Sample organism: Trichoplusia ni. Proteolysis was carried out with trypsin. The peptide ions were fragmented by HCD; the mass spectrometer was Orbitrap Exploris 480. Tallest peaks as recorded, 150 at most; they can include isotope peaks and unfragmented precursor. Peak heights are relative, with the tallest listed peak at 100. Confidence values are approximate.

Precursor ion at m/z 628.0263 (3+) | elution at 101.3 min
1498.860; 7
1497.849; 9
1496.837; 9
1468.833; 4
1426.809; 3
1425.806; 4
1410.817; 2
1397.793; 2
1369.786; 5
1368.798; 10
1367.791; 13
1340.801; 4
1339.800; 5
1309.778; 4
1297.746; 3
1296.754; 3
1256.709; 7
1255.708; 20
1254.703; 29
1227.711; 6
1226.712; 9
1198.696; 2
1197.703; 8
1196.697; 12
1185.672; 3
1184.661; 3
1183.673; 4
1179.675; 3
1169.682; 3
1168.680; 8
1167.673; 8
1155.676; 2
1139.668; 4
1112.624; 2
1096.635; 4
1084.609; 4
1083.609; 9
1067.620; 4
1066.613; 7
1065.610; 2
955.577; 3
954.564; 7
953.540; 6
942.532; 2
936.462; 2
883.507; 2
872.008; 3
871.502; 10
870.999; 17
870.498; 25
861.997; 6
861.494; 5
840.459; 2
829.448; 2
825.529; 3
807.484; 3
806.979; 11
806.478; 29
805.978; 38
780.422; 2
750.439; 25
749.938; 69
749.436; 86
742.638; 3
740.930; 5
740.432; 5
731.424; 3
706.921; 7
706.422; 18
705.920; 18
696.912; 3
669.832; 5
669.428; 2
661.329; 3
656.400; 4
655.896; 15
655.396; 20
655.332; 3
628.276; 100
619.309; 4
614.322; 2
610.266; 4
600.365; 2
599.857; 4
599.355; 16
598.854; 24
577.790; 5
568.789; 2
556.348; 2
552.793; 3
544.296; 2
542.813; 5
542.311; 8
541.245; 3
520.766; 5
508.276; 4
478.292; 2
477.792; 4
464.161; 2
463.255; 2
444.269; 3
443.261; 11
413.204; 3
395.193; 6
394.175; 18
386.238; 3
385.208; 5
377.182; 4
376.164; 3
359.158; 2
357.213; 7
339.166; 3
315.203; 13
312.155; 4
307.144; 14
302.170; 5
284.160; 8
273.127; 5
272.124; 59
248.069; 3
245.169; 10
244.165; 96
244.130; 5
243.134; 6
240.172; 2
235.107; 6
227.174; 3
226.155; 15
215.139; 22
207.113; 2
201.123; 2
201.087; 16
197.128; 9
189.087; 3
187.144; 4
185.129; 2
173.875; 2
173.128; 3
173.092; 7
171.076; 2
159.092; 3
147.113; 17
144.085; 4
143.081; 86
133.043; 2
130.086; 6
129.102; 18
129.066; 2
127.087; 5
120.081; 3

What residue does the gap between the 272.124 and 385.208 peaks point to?
The peaks are 113.084 apart, matching leucine or isoleucine (L/I) with residue mass 113.084.

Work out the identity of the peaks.
147.113 = y1 +K | 244.165 = y2 +P | 315.203 = y3 +A | 386.238 = y4 +A | 443.261 = y5 +G | 556.348 = y6 +L | 669.428 = y7 +I | 825.529 = y8 +R | 954.564 = y9 +E | 477.792 = y9(2+) | 1083.609 = y10 +E | 542.311 = y10(2+) | 1196.697 = y11 +L | 598.854 = y11(2+) | 1309.778 = y12 +I | 655.396 = y12(2+) | 705.920 = y13(2+) +T | 749.436 = y14(2+) +S | 805.978 = y15(2+) +I | 870.498 = y16(2+) +E | 143.081 = b2 +AA | 272.124 = b3 +E | 385.208 = b4 +I | 1496.837 = b14 | 129.102 = y1-18 | 130.086 = y1-17 | 226.155 = y2-18 | 1065.610 = y10-18 | 1179.675 = y11-17 | 696.912 = y13-18(2+) | 740.432 = y14-18(2+) | 861.494 = y16-18(2+) | 244.130 = a3 | 357.213 = a4 | 1468.833 = a14 | 129.066 = internal GA | 171.076 = internal ST-18 | 173.092 = internal AE-28 | 173.128 = internal IS-28 | 187.144 = internal TI-28 | 189.087 = internal ST | 197.128 = internal TI-18 | 201.087 = internal AE | 201.123 = internal IS | 215.139 = internal TI | 227.174 = internal IL | 243.134 = internal EI | 284.160 = internal IST-18 | 302.170 = internal IST | 144.085 = b2 13C | 245.169 = y2 13C | 273.127 = b3 13C | 478.292 = y9(2+) 13C | 542.813 = y10(2+) 13C | 599.355 = y11(2+) 13C | 599.857 = y11(2+) 13C2 | 655.896 = y12(2+) 13C | 656.400 = y12(2+) 13C2 | 706.422 = y13(2+) 13C | 706.921 = y13(2+) 13C2 | 740.930 = y14-18(2+) 13C | 749.938 = y14(2+) 13C | 750.439 = y14(2+) 13C2 | 806.478 = y15(2+) 13C | 806.979 = y15(2+) 13C2 | 807.484 = y15(2+) 13C3 | 861.997 = y16-18(2+) 13C | 870.999 = y16(2+) 13C | 871.502 = y16(2+) 13C2 | 872.008 = y16(2+) 13C3 | 1084.609 = y10 13C | 1197.703 = y11 13C | 1497.849 = b14 13C | 1498.860 = b14 13C2

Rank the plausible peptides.
AAEISTILEERILGAAPK (99%)

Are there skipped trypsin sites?
Count: 1. Location: after R11.

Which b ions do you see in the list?
b2, b3, b4 and b14.